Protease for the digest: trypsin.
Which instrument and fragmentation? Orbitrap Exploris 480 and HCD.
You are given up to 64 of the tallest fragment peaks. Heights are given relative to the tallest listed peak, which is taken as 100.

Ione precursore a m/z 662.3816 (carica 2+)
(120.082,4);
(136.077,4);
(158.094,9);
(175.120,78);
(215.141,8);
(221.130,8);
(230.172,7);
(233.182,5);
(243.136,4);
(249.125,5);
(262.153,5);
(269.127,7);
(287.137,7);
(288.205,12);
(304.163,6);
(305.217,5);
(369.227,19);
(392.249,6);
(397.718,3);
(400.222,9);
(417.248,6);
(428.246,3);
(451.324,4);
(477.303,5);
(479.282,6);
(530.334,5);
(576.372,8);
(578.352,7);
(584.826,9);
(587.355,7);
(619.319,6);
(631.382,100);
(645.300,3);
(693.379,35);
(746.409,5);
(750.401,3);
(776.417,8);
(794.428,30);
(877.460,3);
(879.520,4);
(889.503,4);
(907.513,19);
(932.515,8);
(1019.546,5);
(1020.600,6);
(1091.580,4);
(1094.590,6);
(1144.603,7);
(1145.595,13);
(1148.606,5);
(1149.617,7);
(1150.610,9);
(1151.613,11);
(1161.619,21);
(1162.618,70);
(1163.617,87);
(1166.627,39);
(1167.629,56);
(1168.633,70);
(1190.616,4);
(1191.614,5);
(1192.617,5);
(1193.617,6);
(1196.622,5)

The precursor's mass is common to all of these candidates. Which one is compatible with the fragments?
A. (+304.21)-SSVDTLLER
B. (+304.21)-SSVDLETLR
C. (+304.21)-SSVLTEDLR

A, namely (+304.21)-SSVDTLLER. Matched b and y ions stand at 14 for A, 10 for B and 8 for C.

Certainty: 99%
Ions assigned: 158.094 [y1-NH3] | 175.120 [y1] | 287.137 [y2-NH3] | 304.163 [y2] | 305.217 [whole tag] | 392.249 [b1] | 400.222 [y3-NH3] | 417.248 [y3] | 479.282 [b2] | 530.334 [y4] | 578.352 [b3] | 631.382 [y5] | 693.379 [b4] | 746.409 [y6] | 776.417 [b5-H2O] | 794.428 [b5] | 879.520 [a6] | 889.503 [b6-H2O] | 907.513 [b6] | 932.515 [y8] | 1020.600 [b7]